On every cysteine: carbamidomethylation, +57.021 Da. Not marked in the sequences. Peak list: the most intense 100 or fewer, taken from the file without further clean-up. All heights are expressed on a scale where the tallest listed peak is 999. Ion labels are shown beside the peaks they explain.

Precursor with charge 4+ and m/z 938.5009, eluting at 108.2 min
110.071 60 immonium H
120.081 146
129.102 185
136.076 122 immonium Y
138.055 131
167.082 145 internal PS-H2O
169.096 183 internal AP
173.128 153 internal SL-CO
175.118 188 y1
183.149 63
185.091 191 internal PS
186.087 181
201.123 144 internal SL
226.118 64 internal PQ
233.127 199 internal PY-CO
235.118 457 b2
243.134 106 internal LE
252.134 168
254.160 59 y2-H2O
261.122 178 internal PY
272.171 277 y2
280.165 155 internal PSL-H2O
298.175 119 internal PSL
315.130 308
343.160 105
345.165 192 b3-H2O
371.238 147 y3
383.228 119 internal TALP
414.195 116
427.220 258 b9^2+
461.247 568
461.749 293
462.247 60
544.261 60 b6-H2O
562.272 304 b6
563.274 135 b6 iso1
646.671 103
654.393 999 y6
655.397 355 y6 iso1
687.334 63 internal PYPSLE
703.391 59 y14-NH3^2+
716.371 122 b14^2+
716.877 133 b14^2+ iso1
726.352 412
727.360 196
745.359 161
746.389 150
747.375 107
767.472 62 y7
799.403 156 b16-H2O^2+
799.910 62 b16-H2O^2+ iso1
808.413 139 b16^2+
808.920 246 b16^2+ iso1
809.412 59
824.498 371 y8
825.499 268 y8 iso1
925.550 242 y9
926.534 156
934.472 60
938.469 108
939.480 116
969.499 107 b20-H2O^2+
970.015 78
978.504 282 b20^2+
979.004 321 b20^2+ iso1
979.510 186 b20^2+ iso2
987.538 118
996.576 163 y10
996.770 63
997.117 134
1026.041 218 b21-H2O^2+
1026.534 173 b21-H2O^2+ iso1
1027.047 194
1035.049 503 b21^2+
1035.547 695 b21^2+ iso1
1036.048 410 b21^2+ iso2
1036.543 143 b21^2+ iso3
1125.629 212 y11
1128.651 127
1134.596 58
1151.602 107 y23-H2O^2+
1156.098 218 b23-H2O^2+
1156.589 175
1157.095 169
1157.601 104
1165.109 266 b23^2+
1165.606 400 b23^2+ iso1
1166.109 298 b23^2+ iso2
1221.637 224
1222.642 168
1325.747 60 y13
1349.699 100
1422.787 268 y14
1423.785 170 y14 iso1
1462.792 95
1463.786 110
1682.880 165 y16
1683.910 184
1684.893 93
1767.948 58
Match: HPQAGAPPPPRVPEPSPATALPYPSLEATGLPSVVPR
Estimated probability: 0.99
Theoretical neutral mass: 3749.9893 Da
Mass error: -4.0 ppm
Cleavages seen: 18 of 36
Protein's organism: Mus musculus
Measured neutral mass: 3749.974 Da

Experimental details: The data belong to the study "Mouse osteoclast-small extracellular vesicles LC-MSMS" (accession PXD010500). The material is from Mus musculus. Recorded for this sample: strain: RAW264.7; material: small extracellular vesicles from maturing osteoclasts; treatment: RANKL 100 ng/mL and M-CSF 10 ng/mL; medium: alpha-MEM with 10% FBS; extract: 100,000 g pellet, tryptic digest. The digestion used trypsin. MS used: Q Exactive.